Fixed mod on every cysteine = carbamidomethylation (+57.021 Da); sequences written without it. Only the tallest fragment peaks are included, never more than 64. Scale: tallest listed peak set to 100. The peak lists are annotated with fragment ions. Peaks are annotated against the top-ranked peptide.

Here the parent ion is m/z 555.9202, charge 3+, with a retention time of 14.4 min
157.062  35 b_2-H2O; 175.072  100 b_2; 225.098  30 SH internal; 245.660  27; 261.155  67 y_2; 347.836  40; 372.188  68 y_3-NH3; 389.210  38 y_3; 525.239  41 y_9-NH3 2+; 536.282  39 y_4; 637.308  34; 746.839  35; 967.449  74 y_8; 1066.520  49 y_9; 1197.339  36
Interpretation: SSSNSHVESNTFQNK (high, 90%)
PTMs: none
Formula: C67H104N22O28
Precursor error: -0.2 ppm
Share of listed intensity explained: 76%
Neutral mass: 1664.739 Da
Residues the ladder does not order: S3-H6, E8-T11, N14-K15

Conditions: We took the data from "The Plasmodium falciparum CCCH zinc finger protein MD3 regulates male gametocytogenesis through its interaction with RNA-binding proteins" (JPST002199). Sample conditions: organism: Plasmodium falciparum. Digestion: trypsin. MS2 fragmentation method: HCD.